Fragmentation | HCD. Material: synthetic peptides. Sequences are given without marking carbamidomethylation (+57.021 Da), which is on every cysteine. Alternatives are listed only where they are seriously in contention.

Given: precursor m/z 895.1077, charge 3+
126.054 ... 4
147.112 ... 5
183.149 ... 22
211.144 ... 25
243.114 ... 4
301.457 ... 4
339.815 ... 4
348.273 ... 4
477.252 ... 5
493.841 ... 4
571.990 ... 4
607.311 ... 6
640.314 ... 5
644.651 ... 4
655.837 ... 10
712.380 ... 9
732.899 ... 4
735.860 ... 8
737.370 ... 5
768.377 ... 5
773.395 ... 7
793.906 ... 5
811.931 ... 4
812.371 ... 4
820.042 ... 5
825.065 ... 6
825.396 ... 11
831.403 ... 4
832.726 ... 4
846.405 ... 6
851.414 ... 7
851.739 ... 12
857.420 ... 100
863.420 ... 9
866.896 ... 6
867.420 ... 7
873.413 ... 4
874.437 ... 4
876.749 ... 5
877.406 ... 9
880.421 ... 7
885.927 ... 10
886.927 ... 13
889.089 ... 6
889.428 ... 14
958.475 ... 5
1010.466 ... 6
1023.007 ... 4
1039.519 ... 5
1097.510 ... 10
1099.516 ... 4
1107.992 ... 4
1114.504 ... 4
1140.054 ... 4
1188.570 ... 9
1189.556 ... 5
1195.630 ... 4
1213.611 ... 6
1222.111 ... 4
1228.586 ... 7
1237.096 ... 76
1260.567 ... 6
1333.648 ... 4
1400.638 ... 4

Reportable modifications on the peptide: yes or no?
Negative.

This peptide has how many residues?
Its length is 23 residues.

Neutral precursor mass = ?
(m/z − 1.00728) × 3 = 2682.301 Da.

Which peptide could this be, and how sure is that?
IPPGFHRAYSSPLYSNQQYACVK 99%

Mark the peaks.
y1 = 147.112, y4 = 477.252, y5 = 640.314, y6 = 768.377, y8 = 1010.466, y9 = 1097.510, y10 = 1260.567, y12^2 = 735.860, y20^2 = 1188.570, y21^2 = 1237.096, y21^3 = 825.065, y22^3 = 857.420, b2 = 211.144, b11 = 1213.611, b11^2 = 607.311, b12^2 = 655.837, b13^2 = 712.380, b14^2 = 793.906, b17^2 = 958.475, y21-NH3^2 = 1228.586, b16-NH3^2 = 885.927, a2 = 183.149, prec-H2O^3 = 889.089, prec-NH3^3 = 889.428, y21^3 isotope = 825.396